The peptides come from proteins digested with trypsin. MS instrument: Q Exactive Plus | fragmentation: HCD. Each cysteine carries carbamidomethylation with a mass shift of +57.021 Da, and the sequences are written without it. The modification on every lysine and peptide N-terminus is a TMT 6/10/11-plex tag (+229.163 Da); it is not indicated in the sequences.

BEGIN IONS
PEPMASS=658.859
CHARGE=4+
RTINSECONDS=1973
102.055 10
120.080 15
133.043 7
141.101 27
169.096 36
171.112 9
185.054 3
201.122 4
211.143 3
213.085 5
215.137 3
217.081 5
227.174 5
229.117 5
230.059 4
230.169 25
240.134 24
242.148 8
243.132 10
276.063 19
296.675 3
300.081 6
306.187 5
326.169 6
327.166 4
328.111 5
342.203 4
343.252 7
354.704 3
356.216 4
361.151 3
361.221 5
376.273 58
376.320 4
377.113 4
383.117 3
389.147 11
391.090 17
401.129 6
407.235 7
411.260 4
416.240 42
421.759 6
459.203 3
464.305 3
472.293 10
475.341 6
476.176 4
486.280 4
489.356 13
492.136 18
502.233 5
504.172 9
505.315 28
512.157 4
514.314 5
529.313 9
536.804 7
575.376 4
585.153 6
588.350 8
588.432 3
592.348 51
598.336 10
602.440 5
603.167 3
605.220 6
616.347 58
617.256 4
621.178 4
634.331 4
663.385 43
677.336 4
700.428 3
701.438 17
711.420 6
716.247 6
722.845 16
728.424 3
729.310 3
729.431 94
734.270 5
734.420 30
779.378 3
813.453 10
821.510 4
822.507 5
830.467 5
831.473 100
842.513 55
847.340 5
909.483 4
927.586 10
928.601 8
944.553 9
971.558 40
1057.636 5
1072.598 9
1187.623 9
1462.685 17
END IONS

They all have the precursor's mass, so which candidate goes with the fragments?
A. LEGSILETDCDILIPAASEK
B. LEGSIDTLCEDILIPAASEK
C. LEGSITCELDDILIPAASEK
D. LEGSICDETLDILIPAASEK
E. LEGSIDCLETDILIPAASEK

Option A: LEGSILETDCDILIPAASEK.

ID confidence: almost certain, 99%
Fragment ions: 102.055 is Imm-E | 133.043 is Imm-C(cam) | 141.101 is int PA-CO | 169.096 is int PA | 201.122 is int SI | 211.143 is int IP | 215.137 is int LE-CO | 217.081 is int TD | 227.174 is int IL | 229.117 is int DI | 230.169 is whole tag | 240.134 is int PAA | 243.132 is int LE | 276.063 is int DC | 296.675 is y3++ | 327.166 is int PAAS | 342.203 is int DIL | 343.252 is b1 | 356.216 is int ILE | 376.273 is y1 | 377.113 is int TDC | 389.147 is int CDI | 391.090 is int DCD | 407.235 is y6-H2O++ | 416.240 is y6++ | 459.203 is int LETD | 472.293 is b2 | 492.136 is int TDCD | 502.233 is int CDIL | 504.172 is int DCDI | 505.315 is y2 | 529.313 is b3 | 588.350 is a4 | 592.348 is y3 | 598.336 is b4-H2O | 616.347 is b4 | 663.385 is y4 | 701.438 is a5 | 711.420 is b5-H2O | 729.431 is b5 | 734.420 is y5 | 813.453 is y6-H2O | 831.473 is y6 | 842.513 is b6 | 944.553 is y7 | 971.558 is b7 | 1057.636 is y8 | 1072.598 is b8 | 1187.623 is b9 | 1462.685 is b11